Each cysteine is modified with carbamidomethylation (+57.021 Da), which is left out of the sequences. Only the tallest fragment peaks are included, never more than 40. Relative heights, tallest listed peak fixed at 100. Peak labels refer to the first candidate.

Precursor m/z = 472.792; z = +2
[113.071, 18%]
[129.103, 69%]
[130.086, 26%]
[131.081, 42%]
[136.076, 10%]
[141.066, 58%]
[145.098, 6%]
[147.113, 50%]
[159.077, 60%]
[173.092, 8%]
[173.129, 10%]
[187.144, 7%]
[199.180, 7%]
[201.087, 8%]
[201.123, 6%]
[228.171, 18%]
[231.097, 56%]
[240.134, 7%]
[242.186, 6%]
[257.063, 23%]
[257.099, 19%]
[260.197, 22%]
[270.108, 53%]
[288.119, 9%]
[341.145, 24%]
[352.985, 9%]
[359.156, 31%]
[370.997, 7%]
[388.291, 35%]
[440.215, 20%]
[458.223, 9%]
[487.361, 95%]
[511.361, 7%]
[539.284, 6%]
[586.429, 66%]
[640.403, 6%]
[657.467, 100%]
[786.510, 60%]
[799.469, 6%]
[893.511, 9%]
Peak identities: 657.47 = y6; 487.36 = y4; 129.10 = y1-H2O; 586.43 = y5; 786.51 = y7; 159.08 = b2; 141.07 = b2-H2O; 231.10 = int TE; 270.11 = b3-H2O; 147.11 = y1; 131.08 = a2; 388.29 = y3; 359.16 = b4; 130.09 = y1-NH3; 341.15 = b4-H2O; 260.20 = y2; 440.22 = b5-H2O; 228.17 = int VK; 458.22 = b5; 288.12 = b3; 173.09 = int EA-CO; 201.09 = int EA; 242.19 = y2-H2O; 539.28 = b6-H2O
Proposed peptides:
- GTEAVVKIK [0.99]
Modifications: none | Formula: C42H77N11O13 | Matched intensity: 86% | Taxon: Homo sapiens | Stretches of unproven order: G1-T2

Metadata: Organism of origin: Homo sapiens. Cleavage enzyme: trypsin. Fragmentation was done with HCD.